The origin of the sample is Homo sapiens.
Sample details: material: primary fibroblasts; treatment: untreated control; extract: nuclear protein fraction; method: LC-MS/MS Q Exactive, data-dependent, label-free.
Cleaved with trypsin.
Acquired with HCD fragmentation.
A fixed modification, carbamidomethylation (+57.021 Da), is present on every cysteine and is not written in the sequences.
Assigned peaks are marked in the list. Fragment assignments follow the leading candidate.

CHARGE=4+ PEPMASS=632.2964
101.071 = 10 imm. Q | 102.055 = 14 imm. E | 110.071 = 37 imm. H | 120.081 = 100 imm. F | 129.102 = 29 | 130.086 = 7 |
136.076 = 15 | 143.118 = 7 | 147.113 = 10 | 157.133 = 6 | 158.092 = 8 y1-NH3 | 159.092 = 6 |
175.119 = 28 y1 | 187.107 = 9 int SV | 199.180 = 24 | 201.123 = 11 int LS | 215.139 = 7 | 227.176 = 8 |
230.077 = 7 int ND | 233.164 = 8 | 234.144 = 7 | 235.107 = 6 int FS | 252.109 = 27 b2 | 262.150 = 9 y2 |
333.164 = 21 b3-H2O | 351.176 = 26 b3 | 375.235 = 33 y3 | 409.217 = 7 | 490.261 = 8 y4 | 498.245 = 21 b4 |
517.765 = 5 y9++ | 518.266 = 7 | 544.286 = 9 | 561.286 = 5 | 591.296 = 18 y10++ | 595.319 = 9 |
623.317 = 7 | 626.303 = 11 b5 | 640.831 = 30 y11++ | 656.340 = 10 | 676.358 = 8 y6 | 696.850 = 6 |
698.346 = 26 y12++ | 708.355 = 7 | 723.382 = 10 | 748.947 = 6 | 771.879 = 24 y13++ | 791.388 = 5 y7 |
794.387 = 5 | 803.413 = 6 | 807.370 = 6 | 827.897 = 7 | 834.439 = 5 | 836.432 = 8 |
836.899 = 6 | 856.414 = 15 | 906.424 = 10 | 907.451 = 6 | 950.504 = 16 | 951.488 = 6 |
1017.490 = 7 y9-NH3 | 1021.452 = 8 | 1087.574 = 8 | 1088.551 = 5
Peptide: HNVFQNDEFDVFSRDSVDLSR, probability 0.99
Modified residues: none
Chemical formula: C109H160N32O38
Theoretical neutral mass: 2525.1571 Da
Error: -0.3 ppm
Explained intensity: 61%
Bond coverage: 15 of 20
Species: Homo sapiens